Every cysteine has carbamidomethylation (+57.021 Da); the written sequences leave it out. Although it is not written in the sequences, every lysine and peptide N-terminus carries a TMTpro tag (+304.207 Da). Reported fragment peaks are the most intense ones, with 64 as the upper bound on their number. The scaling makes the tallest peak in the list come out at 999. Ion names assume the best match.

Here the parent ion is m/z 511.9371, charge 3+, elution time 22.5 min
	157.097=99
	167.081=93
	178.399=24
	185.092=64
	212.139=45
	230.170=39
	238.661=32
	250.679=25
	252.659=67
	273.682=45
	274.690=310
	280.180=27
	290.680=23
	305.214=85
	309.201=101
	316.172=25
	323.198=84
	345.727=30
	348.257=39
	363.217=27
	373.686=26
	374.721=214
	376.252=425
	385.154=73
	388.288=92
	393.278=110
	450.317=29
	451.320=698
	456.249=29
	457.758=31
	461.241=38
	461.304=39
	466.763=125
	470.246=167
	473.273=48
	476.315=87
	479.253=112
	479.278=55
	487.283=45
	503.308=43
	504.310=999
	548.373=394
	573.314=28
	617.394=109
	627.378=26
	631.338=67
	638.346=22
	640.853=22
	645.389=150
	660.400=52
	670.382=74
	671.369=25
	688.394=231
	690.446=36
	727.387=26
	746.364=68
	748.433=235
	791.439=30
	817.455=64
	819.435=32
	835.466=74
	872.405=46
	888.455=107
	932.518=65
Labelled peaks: 504.310 is b2; 451.320 is y1; 376.252 is b1; 548.373 is y2; 274.690 is y2(2+); 748.433 is y4-98; 688.394 is b4; 374.721 is y4-98(2+); 466.763 is y6-98(2+); 617.394 is y3-98; 888.455 is b6-98; 309.201 is y3-98(2+); 157.097 is int(PS-28); 167.081 is int(PS-18); 476.315 is a2; 305.214 is whole tag; 835.466 is y5-98; 670.382 is b4-18; 932.518 is y6-98; 185.092 is int(PS); 479.278 is parent-98(3+); 660.400 is a4; 487.283 is b2-17; 348.257 is a1; 819.435 is b5; 791.439 is a5; 671.369 is b4-17
Interpretation: AQPSMS[+79.9663]PK
Certainty: 0.99
Next best: none found
Chemical formula: C51[13C]14H111N12[15N]4O21PS
Error: -1.6 ppm
Share of listed intensity explained: 72%
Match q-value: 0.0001
Protein match: Cytoplasmic 60S subunit biogenesis factor ZNF622 (ZNF622, Q969S3)
Species: Homo sapiens
Observed mass: 1532.789 Da

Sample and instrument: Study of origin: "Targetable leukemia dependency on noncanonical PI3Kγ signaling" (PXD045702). The sample under study is from Homo sapiens. Urea lysis, reduction/alkylation, LysC/trypsin digestion, TMTpro-18plex labelling, Fe-NTA phosphopeptide enrichment (mini-phos), StageTip desalting; nanoLC on Accucore C18 column, Orbitrap Fusion Lumos with FAIMSpro, high-resolution MS2. Experimental condition: extract: phosphopeptide enrichment (Fe-NTA). The digestion used trypsin. Spectra were acquired by HCD fragmentation; the instrument was Orbitrap Fusion Lumos.